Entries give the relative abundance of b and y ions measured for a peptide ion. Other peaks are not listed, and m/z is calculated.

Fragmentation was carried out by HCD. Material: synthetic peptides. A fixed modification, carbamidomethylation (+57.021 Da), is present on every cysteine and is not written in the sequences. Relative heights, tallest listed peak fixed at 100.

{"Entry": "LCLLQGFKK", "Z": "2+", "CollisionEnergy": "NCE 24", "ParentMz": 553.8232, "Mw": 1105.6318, "mz_values": [147.113, 274.122, 275.208, 387.206, 417.266, 422.276, 479.298, 497.281, 500.290, 607.356, 628.349, 685.370, 720.440, 832.439, 833.524, 960.534, 993.555], "intensity_values": [13, 69, 8, 29, 4, 2, 19, 62, 8, 21, 5, 2, 42, 7, 100, 5, 16], "annotation": ["y1", "b2", "y2", "b3", "y7++", "y3", "y4", "y8++", "b4", "y5", "b5", "b6", "y6", "b7", "y7", "b8", "y8"]}

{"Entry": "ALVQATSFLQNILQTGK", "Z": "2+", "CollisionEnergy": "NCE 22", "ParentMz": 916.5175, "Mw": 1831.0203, "mz_values": [147.113, 185.128, 204.134, 284.197, 305.182, 412.255, 433.241, 483.293, 546.325, 584.340, 659.409, 671.372, 710.893, 773.452, 774.923, 818.441, 824.457, 901.510, 931.525, 1014.594, 1059.583, 1161.663, 1173.626, 1248.695, 1286.710, 1349.742, 1399.794, 1420.779, 1527.853, 1548.838, 1628.901], "intensity_values": [13, 26, 54, 33, 100, 34, 89, 60, 77, 45, 12, 22, 8, 52, 80, 33, 52, 72, 36, 67, 24, 64, 12, 78, 50, 88, 30, 39, 31, 18, 22], "annotation": ["y1", "b2", "y2", "b3", "y3", "b4", "y4", "b5", "y5", "b6", "y6", "b7", "y13++", "y7", "y14++", "b8", "y15++", "y8", "b9", "y9", "b10", "y10", "b11", "y11", "b12", "y12", "b13", "y13", "b14", "y14", "b15"]}

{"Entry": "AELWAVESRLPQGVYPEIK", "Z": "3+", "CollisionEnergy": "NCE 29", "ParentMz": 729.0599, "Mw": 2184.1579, "mz_values": [147.113, 201.087, 260.197, 314.171, 325.181, 486.292, 500.250, 515.782, 521.769, 571.287, 649.356, 650.375, 670.356, 693.891, 758.412, 799.398, 805.445, 807.946, 843.465, 850.444, 933.504, 936.504, 963.491, 993.046, 1030.557, 1042.532, 1155.616], "intensity_values": [9, 41, 13, 24, 2, 19, 13, 7, 4, 11, 9, 9, 6, 21, 45, 4, 7, 59, 100, 4, 3, 44, 3, 11, 11, 3, 3], "annotation": ["y1", "b2", "y2", "b3", "y5++", "y4", "b4", "y9++", "b9++", "b5", "y5", "y11++", "b6", "y12++", "y13++", "b7", "y7", "y14++", "y15++", "b15++", "y8", "y16++", "b17++", "y17++", "y9", "b9", "b10"]}

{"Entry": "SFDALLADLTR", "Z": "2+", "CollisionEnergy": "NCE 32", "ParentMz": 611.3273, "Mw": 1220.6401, "mz_values": [175.119, 235.108, 276.167, 344.703, 350.135, 389.251, 421.172, 504.278, 534.256, 575.315, 647.340, 688.399, 718.377, 801.483, 872.520, 987.547, 1134.615], "intensity_values": [8, 31, 5, 1, 64, 26, 28, 20, 9, 72, 1, 100, 1, 44, 28, 56, 1], "annotation": ["y1", "b2", "y2", "y6++", "b3", "y3", "b4", "y4", "b5", "y5", "b6", "y6", "b7", "y7", "y8", "y9", "y10"]}